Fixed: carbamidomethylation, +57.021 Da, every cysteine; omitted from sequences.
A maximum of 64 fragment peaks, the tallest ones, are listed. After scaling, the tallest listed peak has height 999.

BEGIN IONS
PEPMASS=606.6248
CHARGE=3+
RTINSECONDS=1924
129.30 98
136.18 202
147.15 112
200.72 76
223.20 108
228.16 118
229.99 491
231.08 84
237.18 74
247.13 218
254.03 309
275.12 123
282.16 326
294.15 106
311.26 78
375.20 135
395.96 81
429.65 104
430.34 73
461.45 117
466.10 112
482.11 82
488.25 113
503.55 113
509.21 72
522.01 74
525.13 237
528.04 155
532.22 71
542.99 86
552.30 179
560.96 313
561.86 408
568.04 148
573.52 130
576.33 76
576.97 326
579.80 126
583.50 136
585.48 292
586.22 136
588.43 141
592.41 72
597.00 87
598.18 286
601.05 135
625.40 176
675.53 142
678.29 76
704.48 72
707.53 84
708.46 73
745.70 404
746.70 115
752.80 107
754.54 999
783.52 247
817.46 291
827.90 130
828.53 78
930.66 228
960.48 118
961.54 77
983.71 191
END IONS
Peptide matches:
1. YM(+15.99)GTNDHSIASHLVTR | near certain, 99%
Formula: C76H120N24O26S
Theoretical neutral mass: 1816.8526 Da
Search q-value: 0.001
Neutral mass: 1816.853 Da
Identified fragments: 754.54 [y14++], 745.70 [y14-H2O++], 560.96 [y10++], 817.46 [b7-H2O], 783.52 [y7], 136.18 [immonium Y], 983.71 [y9], 625.40 [y5], 675.53 [y12++], 588.43 [b11-H2O++], 583.50 [b5], 375.20 [y3], 601.05 [precursor-H2O+++], 827.90 [y15++], 488.25 [y4], 503.55 [y14+++], 311.26 [b2]

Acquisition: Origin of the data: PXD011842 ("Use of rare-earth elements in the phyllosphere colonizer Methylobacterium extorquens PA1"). The sample material stems from Methylorubrum extorquens PA1. Sample conditions: strain: PA1; material: bacterial cells. Digest: trypsin. MS instrument: Orbitrap Fusion | fragmentation: HCD. The fragment scans are low resolution (about ±0.5 m/z).